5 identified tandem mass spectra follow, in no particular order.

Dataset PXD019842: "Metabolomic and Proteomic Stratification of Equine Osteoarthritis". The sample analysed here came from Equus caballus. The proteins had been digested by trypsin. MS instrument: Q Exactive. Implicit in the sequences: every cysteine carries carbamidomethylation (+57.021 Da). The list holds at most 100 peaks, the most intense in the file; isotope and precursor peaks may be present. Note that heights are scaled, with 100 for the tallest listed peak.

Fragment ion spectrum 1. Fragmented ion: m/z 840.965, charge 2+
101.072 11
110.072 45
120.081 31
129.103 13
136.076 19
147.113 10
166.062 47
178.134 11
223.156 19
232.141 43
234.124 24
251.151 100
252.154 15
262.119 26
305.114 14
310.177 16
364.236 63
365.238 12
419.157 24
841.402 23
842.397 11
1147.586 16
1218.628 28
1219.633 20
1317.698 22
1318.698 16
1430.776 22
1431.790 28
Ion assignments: 101.072 = Imm-Q, 110.072 = Imm-H, 120.081 = Imm-F, 223.156 = a2, 232.141 = y2, 234.124 = internal FN-CO, 251.151 = b2, 252.154 = b2 isotope, 262.119 = internal FN, 364.236 = b3, 365.238 = b3 isotope, 1147.586 = y10, 1218.628 = y11, 1219.633 = y11 isotope, 1317.698 = y12, 1318.698 = y12 isotope, 1430.776 = y13, 1431.790 = b13-H2O
Match: IHLVAFNNLQLADGR
P(correct): 90%
Modifications: none | Elemental formula: C75H121N23O21 | Explained intensity: 74% | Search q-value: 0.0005 | Protein's organism: Equus caballus | Measured neutral mass: 1679.915 Da | Order not shown by the fragments: I1-H2, F6-D13, G14-R15

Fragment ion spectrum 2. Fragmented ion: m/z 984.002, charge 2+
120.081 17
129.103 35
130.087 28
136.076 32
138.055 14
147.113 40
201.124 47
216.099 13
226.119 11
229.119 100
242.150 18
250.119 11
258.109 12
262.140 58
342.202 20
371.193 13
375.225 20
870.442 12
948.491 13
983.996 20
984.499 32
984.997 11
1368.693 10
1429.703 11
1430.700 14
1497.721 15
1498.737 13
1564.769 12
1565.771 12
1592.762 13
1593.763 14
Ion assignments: 120.081 = Imm-F, 129.103 = y1-H2O, 130.087 = y1-NH3, 136.076 = Imm-Y, 147.113 = y1, 201.124 = a2, 229.119 = b2, 242.150 = internal LQ, 258.109 = internal QE, 262.140 = y2, 342.202 = b3, 371.193 = internal ELQ, 375.225 = y3, 870.442 = y7, 983.996 = prec^2+, 984.499 = prec^2+ isotope, 984.997 = prec^2+ 2nd isotope, 1368.693 = y11, 1429.703 = b12, 1430.700 = b12 isotope, 1497.721 = y12, 1498.737 = y12 isotope, 1564.769 = a13, 1565.771 = a13 isotope, 1592.762 = b13, 1593.763 = b13 isotope
Match: VELQELNDRFANYIDK
P(correct): 99%
Modifications: none | Elemental formula: C87H135N23O29 | Explained intensity: 91% | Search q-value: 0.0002 | Protein's organism: Equus caballus | Measured neutral mass: 1965.989 Da | Order not shown by the fragments: V1-E2, L6-R9, F10-N12

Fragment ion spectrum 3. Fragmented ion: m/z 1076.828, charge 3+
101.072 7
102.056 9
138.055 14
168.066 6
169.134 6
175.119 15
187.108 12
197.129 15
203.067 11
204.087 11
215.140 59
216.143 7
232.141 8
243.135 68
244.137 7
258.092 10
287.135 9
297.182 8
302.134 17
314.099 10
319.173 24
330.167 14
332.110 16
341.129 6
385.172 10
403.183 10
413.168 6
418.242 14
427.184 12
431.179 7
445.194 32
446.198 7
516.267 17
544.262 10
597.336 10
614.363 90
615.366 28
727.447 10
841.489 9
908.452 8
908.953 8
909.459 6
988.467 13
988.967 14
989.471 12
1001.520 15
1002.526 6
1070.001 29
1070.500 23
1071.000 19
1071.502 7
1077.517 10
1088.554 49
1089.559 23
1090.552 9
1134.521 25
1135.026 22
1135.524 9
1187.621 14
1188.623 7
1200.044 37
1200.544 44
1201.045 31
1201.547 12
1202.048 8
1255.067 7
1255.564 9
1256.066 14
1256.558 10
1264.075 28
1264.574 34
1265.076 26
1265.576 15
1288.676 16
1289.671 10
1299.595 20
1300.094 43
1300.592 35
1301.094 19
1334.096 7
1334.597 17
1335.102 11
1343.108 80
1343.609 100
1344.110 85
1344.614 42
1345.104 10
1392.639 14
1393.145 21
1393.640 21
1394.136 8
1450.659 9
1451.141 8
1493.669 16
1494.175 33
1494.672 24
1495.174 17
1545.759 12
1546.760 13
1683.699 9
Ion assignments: 101.072 = Imm-Q, 102.056 = Imm-E, 169.134 = internal PV-CO, 175.119 = y1, 187.108 = internal VS, 197.129 = internal PV, 203.067 = internal SD, 215.140 = a2, 216.143 = a2 isotope, 232.141 = y2, 243.135 = b2, 244.137 = b2 isotope, 258.092 = internal PC, 287.135 = internal SAQ, 302.134 = internal SDV, 314.099 = internal ESD-H2O, 319.173 = y3, 330.167 = b3, 332.110 = internal ESD, 418.242 = y4, 427.184 = b4-H2O, 431.179 = internal ESDV, 445.194 = b4, 446.198 = b4 isotope, 516.267 = a5, 544.262 = b5, 597.336 = y6-NH3, 614.363 = y6, 615.366 = y6 isotope, 727.447 = y7, 841.489 = y8, 908.452 = y16^2+, 908.953 = y16^2+ isotope, 909.459 = y16^2+ 2nd isotope, 988.467 = y17^2+, 988.967 = y17^2+ isotope, 989.471 = y17^2+ 2nd isotope, 1001.520 = y9, 1002.526 = y9 isotope, 1070.001 = y18^2+, 1070.500 = y18^2+ isotope, 1071.000 = y18^2+ 2nd isotope, 1071.502 = y18^2+ 3rd isotope, 1088.554 = y10, 1089.559 = y10 isotope, 1134.521 = y19^2+, 1135.026 = y19^2+ isotope, 1135.524 = y19^2+ 2nd isotope, 1187.621 = y11, 1188.623 = y11 isotope, 1200.044 = y20^2+, 1200.544 = y20^2+ isotope, 1201.045 = y20^2+ 2nd isotope, 1201.547 = y20^2+ 3rd isotope, 1255.067 = y21-H2O^2+, 1255.564 = y21-H2O^2+ isotope, 1256.066 = y21-H2O^2+ 2nd isotope, 1256.558 = y21-H2O^2+ 3rd isotope, 1264.075 = y21^2+, 1264.574 = y21^2+ isotope, 1265.076 = y21^2+ 2nd isotope, 1265.576 = y21^2+ 3rd isotope, 1288.676 = y12, 1289.671 = y12 isotope, 1299.595 = y22^2+, 1300.094 = y22^2+ isotope, 1300.592 = y22^2+ 2nd isotope, 1301.094 = y22^2+ 3rd isotope, 1334.096 = y23-H2O^2+, 1334.597 = y23-NH3^2+, 1335.102 = y23-NH3^2+ isotope, 1343.108 = y23^2+, 1343.609 = y23^2+ isotope, 1344.110 = y23^2+ 2nd isotope, 1344.614 = y23^2+ 3rd isotope, 1392.639 = y24^2+, 1393.145 = y24^2+ isotope, 1393.640 = y24^2+ 2nd isotope, 1394.136 = y24^2+ 3rd isotope, 1493.669 = y26^2+, 1494.175 = y26^2+ isotope, 1494.672 = y26^2+ 2nd isotope, 1495.174 = y26^2+ 3rd isotope, 1545.759 = y14, 1546.760 = y14 isotope, 1683.699 = b14
Match: LESDVSAQMEYCRNPCTVSCNIPVVSGR
P(correct): 99%
Modifications: only the fixed ones | Elemental formula: C131H214N40O47S4 | Explained intensity: 94% | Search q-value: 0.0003 | Protein's organism: Equus caballus | Measured neutral mass: 3227.462 Da | Order not shown by the fragments: L1-E2, R13-N14, P15-C16, P23-V24

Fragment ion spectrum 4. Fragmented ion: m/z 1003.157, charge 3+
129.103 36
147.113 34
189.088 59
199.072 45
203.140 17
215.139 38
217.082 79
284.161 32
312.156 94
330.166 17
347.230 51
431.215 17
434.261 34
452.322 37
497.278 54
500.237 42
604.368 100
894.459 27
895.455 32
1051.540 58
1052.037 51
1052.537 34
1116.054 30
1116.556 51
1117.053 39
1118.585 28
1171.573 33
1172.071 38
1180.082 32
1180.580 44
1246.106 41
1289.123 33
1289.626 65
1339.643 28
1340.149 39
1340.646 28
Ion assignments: 129.103 = y1-H2O, 147.113 = y1, 189.088 = a2, 199.072 = b2-H2O, 215.139 = internal TL, 217.082 = b2, 312.156 = b3-H2O, 330.166 = b3, 347.230 = y3, 431.215 = b4, 434.261 = y4, 500.237 = b5-H2O, 604.368 = y6, 894.459 = y16^2+, 1051.540 = y19^2+, 1052.037 = y19^2+ isotope, 1052.537 = y19^2+ 2nd isotope, 1116.054 = y20^2+, 1116.556 = y20^2+ isotope, 1117.053 = y20^2+ 2nd isotope, 1118.585 = y10, 1171.573 = y21-NH3^2+, 1172.071 = y21-NH3^2+ isotope, 1180.082 = y21^2+, 1180.580 = y21^2+ isotope, 1289.123 = y23^2+, 1289.626 = y23^2+ isotope, 1339.643 = y24^2+, 1340.149 = y24^2+ isotope, 1340.646 = y24^2+ 2nd isotope
Match: DTLTSMQESQVAQQARDWVNDGLSSLK
P(correct): 90%
Modifications: none | Elemental formula: C125H203N37O47S | Explained intensity: 86% | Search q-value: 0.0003 | Protein's organism: Equus caballus | Measured neutral mass: 3006.449 Da | Order not shown by the fragments: D1-T2, S5-M6, S9-V11, A12-D17, W18-D21, G22-L23, S25-L26

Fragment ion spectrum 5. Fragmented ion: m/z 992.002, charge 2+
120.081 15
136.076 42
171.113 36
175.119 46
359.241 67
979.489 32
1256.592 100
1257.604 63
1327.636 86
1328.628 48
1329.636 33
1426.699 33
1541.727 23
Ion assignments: 136.076 = Imm-Y, 171.113 = b2, 175.119 = y1, 359.241 = y3, 979.489 = y9, 1256.592 = y12, 1257.604 = y12 isotope, 1327.636 = y13, 1328.628 = y13 isotope, 1329.636 = y13 2nd isotope, 1426.699 = y14, 1541.727 = y15
Match: IGLGTDVAGGYSSSMLDAIR
P(correct): 90%
Modifications: none | Elemental formula: C84H139N23O30S | Explained intensity: 98% | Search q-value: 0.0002 | Measured neutral mass: 1981.989 Da | Order not shown by the fragments: I1-G2, L3-T5, G9-Y11, S12-D17, A18-I19